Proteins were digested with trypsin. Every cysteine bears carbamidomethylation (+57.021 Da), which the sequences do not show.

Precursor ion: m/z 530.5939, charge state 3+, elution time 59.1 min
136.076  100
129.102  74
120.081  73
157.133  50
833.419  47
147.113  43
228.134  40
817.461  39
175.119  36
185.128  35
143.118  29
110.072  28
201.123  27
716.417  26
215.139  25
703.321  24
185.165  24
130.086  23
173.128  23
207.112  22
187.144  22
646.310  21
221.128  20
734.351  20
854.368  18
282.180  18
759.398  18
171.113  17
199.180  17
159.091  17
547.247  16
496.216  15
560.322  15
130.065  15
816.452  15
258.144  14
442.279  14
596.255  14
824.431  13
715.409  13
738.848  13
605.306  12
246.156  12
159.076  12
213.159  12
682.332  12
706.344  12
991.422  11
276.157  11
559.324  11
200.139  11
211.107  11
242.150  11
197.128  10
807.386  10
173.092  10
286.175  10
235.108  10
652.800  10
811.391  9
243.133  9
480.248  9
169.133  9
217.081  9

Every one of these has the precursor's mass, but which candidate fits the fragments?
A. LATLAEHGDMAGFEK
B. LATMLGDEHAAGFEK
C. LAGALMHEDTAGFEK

Answer A: LATLAEHGDMAGFEK.

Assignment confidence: 99%
Identified fragments: 110.07 is immonium H | 120.08 is immonium F | 129.10 is y1-H2O | 130.09 is y1-NH3 | 147.11 is y1 | 157.13 is a2 | 185.13 is b2 | 258.14 is y2-H2O | 276.16 is y2 | 286.18 is b3 | 480.25 is y4 | 496.22 is y9^2 | 596.26 is y11^2 | 652.80 is y12^2 | 682.33 is y6 | 703.32 is y13^2 | 738.85 is y14^2 | 854.37 is y8 | 991.42 is y9